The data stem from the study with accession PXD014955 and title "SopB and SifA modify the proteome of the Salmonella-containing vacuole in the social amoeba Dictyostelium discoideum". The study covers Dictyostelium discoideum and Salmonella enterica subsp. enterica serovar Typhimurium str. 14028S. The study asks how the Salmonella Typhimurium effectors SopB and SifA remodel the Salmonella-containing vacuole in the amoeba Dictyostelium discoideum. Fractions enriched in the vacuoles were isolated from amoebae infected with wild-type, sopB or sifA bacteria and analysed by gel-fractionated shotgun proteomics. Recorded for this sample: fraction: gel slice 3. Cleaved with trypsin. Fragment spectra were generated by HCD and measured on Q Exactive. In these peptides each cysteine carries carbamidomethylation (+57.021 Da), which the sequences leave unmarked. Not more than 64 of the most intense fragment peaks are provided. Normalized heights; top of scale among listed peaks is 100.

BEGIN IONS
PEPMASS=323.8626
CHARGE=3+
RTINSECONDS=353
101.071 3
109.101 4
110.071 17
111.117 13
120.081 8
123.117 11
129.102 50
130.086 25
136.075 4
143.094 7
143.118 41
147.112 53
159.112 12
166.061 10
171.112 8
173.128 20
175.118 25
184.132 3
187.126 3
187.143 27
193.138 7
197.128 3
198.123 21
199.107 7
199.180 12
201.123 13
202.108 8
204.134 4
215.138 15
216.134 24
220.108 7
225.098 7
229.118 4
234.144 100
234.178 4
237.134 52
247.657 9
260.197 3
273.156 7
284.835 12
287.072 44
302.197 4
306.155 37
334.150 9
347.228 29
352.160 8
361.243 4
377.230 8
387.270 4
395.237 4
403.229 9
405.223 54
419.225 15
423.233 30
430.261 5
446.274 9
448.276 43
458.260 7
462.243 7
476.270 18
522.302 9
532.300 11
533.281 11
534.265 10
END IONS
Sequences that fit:
#1 VHSVVTLSK, confident
Molecular formula: C43H76N12O13
Calculated monoisotopic mass: 968.5655 Da
Precursor mass error: +0.5 ppm
Matched intensity: 59%
Bond coverage: 6 of 8
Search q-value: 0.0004
Protein match: Talin-A (talA, P0CE95)
Location: 2231-2239
Neutral mass: 968.566 Da
Fragment annotation: 147.112 is y1, 234.144 is y2, 347.228 is y3, 448.276 is y4, 237.134 is b2, 423.233 is b4, 522.302 is b5, 129.102 is y1-H2O, 130.086 is y1-NH3, 216.134 is y2-H2O, 430.261 is y4-H2O, 306.155 is b3-H2O, 405.223 is b4-H2O, 403.229 is b8-H2O^2+, 395.237 is a4, 173.128 is internal-VT-CO, 187.143 is internal-TL-CO, 197.128 is internal-TL-H2O, 201.123 is internal-VT, 215.138 is internal-TL, 225.098 is internal-HS, 110.071 is immonium H